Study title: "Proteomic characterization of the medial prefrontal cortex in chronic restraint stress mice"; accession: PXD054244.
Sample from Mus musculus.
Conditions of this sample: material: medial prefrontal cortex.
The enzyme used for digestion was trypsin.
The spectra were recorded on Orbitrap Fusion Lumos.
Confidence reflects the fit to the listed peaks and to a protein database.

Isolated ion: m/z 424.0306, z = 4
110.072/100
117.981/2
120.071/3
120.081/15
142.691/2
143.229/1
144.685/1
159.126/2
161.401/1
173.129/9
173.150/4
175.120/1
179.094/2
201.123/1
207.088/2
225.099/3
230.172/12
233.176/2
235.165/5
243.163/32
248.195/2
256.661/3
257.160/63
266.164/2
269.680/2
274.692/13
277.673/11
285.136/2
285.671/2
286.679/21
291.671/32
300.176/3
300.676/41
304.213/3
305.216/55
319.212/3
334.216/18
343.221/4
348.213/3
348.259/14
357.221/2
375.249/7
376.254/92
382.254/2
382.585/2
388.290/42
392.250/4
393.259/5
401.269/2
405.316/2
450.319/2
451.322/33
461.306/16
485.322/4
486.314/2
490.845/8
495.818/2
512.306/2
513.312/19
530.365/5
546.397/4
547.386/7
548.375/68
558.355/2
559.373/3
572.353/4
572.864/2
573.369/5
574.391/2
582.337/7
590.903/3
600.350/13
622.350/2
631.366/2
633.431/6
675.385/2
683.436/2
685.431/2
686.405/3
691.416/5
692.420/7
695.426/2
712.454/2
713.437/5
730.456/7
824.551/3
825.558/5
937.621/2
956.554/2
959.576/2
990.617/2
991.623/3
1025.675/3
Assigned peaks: 451.32 [y1 +K(tmtpro)]; 548.38 [y2 +P]; 274.69 [y2^2+]; 490.85 [y3^2+ +K(tmtpro)]; 547.39 [y4^2+ +L]; 590.90 [y5^2+ +S]; 376.25 [b1 +(tmtpro)-A]; 513.31 [b2 +H]; 257.16 [b2^2+]; 600.35 [b3 +S]; 300.68 [b3^2+]; 713.44 [b4 +L]; 357.22 [b4^2+]; 573.37 [b5^2+ +K(tmtpro)]; 382.59 [b5^3+]; 530.37 [y2-H2O]; 582.34 [b3-H2O]; 291.67 [b3-H2O^2+]; 695.43 [b4-H2O]; 348.21 [b4-H2O^2+]; 348.26 [a1]; 485.32 [a2]; 572.35 [a3]; 685.43 [a4]; 173.13 [internal SL-CO]; 201.12 [internal SL]; 207.09 [internal HS-H2O]; 225.10 [internal HS]; 546.40 [internal LK(tmtpro)]; 633.43 [internal SLK(tmtpro)]; 110.07 [imm. H]; 305.22 [tag ion]
Top hit: (tmtpro)-AHSLK(tmtpro)PK(tmtpro)
Estimated probability: 0.99
Modifications: a TMTpro tag on the N-terminus, a TMTpro tag on K5 and a TMTpro tag on K7; Formula: C59[13C]21H136N14[15N]6O18; Calculated monoisotopic mass: 1692.0868 Da; Mass error: +3.8 ppm; Matched intensity: 67%; Bonds covered: 6 of 6; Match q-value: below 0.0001; Protein match: MAP kinase-activating death domain protein (Madd, Q80U28); Location: 1254-1260; Species: Mus musculus; Neutral mass: 1692.093 Da